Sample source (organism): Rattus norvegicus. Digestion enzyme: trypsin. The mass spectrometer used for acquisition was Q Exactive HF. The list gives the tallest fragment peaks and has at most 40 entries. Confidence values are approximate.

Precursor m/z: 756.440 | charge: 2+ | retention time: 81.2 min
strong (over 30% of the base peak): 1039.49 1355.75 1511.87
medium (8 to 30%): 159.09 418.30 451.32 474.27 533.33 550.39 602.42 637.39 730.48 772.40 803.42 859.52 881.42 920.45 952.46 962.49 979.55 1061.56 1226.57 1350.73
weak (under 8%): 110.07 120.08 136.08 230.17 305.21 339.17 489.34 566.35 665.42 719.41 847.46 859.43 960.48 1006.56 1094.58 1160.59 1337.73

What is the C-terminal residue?
K = lysine.

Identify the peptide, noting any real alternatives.
(tmtpro)-LDWQDVK(tmtpro), probability 99%

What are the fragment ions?
m/z 159.09: imm W
m/z 305.21: intact tag
m/z 418.30: b1
m/z 451.32: y1
m/z 533.33: b2
m/z 550.39: y2
m/z 665.42: y3
m/z 719.41: b3
m/z 847.46: b4
m/z 962.49: b5
m/z 979.55: y5
m/z 1061.56: b6
m/z 1094.58: y6
m/z 1511.87: p

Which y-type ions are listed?
y1, y2, y3, y5 and y6.

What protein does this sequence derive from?
Small ribosomal subunit protein uS5m (Mrps5, D3ZYT2), residues 408 to 414.

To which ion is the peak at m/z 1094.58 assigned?
You are looking at y6 at m/z 1094.58, which corresponds to the last 6 residues (DWQDVK), charge 1+.